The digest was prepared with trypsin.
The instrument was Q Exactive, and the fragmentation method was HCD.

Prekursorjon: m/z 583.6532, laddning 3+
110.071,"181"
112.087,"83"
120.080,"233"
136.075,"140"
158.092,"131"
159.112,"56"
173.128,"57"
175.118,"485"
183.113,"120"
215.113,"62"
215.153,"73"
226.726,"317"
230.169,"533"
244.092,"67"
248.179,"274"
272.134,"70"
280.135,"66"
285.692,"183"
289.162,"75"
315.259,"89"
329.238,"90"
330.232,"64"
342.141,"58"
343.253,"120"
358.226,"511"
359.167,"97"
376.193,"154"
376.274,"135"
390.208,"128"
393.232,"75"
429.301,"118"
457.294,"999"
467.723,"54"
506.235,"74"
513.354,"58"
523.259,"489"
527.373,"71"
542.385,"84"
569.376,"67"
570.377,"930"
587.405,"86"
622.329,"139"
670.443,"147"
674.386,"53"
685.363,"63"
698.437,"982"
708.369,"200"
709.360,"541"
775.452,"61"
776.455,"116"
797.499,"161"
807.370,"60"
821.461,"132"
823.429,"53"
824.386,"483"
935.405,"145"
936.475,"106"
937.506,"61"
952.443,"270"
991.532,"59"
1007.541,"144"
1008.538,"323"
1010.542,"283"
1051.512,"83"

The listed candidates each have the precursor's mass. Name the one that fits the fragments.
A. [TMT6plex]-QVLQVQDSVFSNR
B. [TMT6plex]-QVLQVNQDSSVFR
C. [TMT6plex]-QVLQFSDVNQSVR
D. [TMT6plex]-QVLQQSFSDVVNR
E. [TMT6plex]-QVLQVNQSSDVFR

A.

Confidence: 0.99
Explained peaks: b2 at 457.29, b4 at 698.44, b3 at 570.38, y6 at 709.36, intact tag at 230.17, b1 at 358.23, y4 at 523.26, y1 at 175.12, y7 at 824.39, y8 at 952.44, F immonium at 120.08, b5 at 797.50, y3 at 376.19, a4 at 670.44, y5 at 622.33, y1-NH3 at 158.09, a2 at 429.30, y3-NH3 at 359.17, a3 at 542.39, y9 at 1051.51, R-NH3 immonium at 112.09, y2 at 289.16, y4-NH3 at 506.24, y2-NH3 at 272.13, internal QD at 244.09, a1 at 330.23, y8-H2O++ at 467.72